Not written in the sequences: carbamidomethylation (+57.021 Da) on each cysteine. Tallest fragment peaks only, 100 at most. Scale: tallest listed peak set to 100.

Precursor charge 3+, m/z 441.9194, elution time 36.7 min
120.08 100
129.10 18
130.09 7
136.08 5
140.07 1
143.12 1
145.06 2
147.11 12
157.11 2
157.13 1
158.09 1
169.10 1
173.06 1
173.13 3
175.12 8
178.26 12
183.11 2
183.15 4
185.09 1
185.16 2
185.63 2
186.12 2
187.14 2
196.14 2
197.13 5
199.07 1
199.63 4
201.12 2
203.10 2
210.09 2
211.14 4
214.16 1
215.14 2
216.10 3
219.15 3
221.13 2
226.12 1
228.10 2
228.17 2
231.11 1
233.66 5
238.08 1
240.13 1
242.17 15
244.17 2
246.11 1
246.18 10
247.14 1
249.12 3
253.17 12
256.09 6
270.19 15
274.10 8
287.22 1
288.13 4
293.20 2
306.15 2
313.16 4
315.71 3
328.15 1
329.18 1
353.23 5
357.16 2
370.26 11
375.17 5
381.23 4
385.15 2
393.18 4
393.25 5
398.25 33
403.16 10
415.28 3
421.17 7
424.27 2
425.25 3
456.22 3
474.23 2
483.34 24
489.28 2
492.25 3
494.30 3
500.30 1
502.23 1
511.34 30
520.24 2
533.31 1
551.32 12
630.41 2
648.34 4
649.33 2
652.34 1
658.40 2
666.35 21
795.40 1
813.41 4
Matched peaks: y1 +K 147.11 | y2 +V 246.18 | y3 +F 393.25 | y3++ 197.13 | y4 +T 494.30 | y5 +G 551.32 | y6 +N(deam) 666.35 | y7 +F 813.41 | b2 +LR 270.19 | b3 +Q 398.25 | b3++ 199.63 | b4 +I 511.34 | b5 +F 658.40 | y1-H2O 129.10 | y1-NH3 130.09 | y2-H2O 228.17 | y5-H2O 533.31 | y6-H2O 648.34 | y7-H2O 795.40 | b2-NH3 253.17 | b3-NH3 381.23 | a3 370.26 | a4 483.34 | a5 630.41 | internal-N(deam)G-CO 145.06 | internal-N(deam)G 173.06 | internal-FV-CO 219.15 | internal-TF-CO 221.13 | internal-TF-H2O 231.11 | internal-FV 247.14 | internal-TF 249.12 | internal-N(deam)GT-H2O 256.09 | internal-N(deam)GT 274.10 | internal-GTF-H2O 288.13 | internal-GTF 306.15 | internal-FN(deam)GT 421.17 | immonium F 120.08
Possible peptides:
  LRQIFN(deam)GTFVK 99%
Theoretical neutral mass: 1322.7347 Da; Mass error: +1.3 ppm; Explained intensity: 70%; Bonds covered: 9 of 10; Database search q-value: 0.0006; From protein: Large ribosomal subunit protein uL30 (RPL7, P18124); Protein's organism: Homo sapiens; Residues whose order the peaks leave open: L1-R2

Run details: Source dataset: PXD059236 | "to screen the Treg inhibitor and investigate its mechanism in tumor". Source organism: Homo sapiens. Sample details: strain: HEK293T expressing RUNX1-Clu-Myc; genotype: overexpression of RUNX1-Clu-Myc; treatment: MG132 then Lanatoside C; dose: MG132 5 µM; time: MG132 1 h, then Lanatoside C 6 h. Proteins were cut into peptides with trypsin. Fragmentation by HCD; spectra measured on Orbitrap Fusion Lumos.